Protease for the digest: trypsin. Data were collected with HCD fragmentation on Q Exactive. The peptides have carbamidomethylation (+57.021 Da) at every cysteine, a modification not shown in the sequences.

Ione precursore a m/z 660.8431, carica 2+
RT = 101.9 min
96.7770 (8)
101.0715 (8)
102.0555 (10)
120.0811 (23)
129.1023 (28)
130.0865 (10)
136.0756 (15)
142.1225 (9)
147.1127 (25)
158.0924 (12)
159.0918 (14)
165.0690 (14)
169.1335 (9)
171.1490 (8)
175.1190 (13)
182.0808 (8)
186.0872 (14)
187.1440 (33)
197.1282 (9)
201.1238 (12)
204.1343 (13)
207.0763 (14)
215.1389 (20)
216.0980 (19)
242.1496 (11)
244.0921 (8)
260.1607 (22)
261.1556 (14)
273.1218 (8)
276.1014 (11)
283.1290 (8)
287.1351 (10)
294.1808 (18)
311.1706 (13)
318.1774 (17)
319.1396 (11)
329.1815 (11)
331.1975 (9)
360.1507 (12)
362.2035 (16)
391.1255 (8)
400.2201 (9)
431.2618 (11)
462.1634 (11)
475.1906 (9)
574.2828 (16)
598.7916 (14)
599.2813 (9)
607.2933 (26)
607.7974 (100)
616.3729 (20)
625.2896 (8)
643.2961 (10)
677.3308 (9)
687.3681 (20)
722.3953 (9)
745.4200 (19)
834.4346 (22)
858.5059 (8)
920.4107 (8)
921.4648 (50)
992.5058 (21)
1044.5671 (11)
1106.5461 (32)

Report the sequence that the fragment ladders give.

The precursor has m/z 660.8431 and charge 2+, which gives a neutral mass of 1319.672 Da.

y ladder (C-terminus first), start = water + proton (19.018):
y1 147.1127: +128.0949 = K
y2 260.1607: +113.0480 = P(+15.99)
y3 331.1975: +71.0368 = A
y5 574.2828: +243.0853 = perhaps D + Q, or E + N, or G + W (order unknown)
y6 687.3681: +113.0853 = L/I
y7 834.4346: +147.0665 = F
y8 921.4648: +87.0302 = S
y9 992.5058: +71.0410 = A
y10 1106.5461: +114.0403 = N
Step from the final y ion to the whole peptide (MH+): 214.13 = perhaps L/I + T (order unknown)

With a proton (1.007) as the starting point, the b ladder from the N-terminus reads:
b2 215.1389: +214.1316 = perhaps L/I + T (order unknown)
b3 329.1815: +114.0426 = N
b4 400.2201: +71.0386 = A

Result: <gap 214.1316>NASFL<gap 243.0853>AP(ox)K, incomplete where a mass is shown. Leu and Ile weigh the same, so both are written L.

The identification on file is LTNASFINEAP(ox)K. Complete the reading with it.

214.1316: LT, 214.132 by calculation
243.0853: NE, 243.086 by calculation
Calculated mass 1319.672 Da; observed 1319.672 Da.

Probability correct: 0.90
Explained peaks:
ion	m/z
y1	147.1127
y2	260.1607
y3	331.1975
y5	574.2828
y6	687.3681
y7	834.4346
y8	921.4648
y9	992.5058
y10	1106.5461
b2	215.1389
b3	329.1815
b4	400.2201
y1-H2O	129.1023
y1-NH3	130.0865
y2-H2O	242.1496
b2-H2O	197.1282
b3-H2O	311.1706
a2	187.1440
internal NAS	273.1218
internal TNA	287.1351
E immonium	102.0555
F immonium	120.0811